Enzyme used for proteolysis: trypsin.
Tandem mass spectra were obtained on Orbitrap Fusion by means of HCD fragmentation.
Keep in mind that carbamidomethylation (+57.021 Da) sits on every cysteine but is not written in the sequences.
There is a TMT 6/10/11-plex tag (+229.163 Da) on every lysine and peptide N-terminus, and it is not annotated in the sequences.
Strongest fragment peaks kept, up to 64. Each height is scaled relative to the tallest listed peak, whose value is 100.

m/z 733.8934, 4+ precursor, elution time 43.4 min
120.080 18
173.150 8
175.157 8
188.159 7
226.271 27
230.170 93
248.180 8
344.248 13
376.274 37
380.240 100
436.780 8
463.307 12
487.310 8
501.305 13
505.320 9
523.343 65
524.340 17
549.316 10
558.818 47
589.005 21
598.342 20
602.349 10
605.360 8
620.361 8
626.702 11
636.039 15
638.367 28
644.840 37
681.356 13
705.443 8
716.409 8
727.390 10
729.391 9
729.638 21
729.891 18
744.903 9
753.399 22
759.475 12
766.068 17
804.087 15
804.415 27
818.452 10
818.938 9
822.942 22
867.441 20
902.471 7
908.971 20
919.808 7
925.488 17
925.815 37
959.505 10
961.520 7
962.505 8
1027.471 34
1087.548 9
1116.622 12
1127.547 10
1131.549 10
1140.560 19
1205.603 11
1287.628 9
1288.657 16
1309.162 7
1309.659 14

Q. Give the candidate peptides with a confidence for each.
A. GKDIEDGDKFICNDDFK
Certainty: 99%

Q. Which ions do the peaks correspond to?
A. {"b3²⁺": 380.24, "cleaved tag": 230.17, "y2": 523.34, "b6²⁺": 558.82, "y1": 376.27, "b8²⁺": 644.84, "y6": 1027.47, "y3": 638.37, "b15³⁺ isotope": 804.42, "y9²⁺": 822.94, "y4": 753.40, "parent-NH3⁴⁺": 729.64, "y11²⁺": 908.97, "y5": 867.44, "b10³⁺": 598.34, "y7": 1140.56, "parent-NH3⁴⁺ isotope": 729.89, "imm F": 120.08, "b8": 1288.66, "b11³⁺": 636.04, "b15³⁺": 804.09, "b5²⁺": 501.31, "b6": 1116.62, "b3": 759.48, "b15²⁺": 1205.60, "b13³⁺": 727.39, "b9³⁺": 549.32, "parent-H2O⁴⁺": 729.39, "y8": 1287.63, "y14²⁺": 1087.55, "b4²⁺": 436.78, "y3-H2O": 620.36}

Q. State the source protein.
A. Cullin-4B (CUL4B, Q13620), residues 799 to 815.

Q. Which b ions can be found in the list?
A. b3, b4, b5, b6, b8, b9, b10, b11, b13 and b15.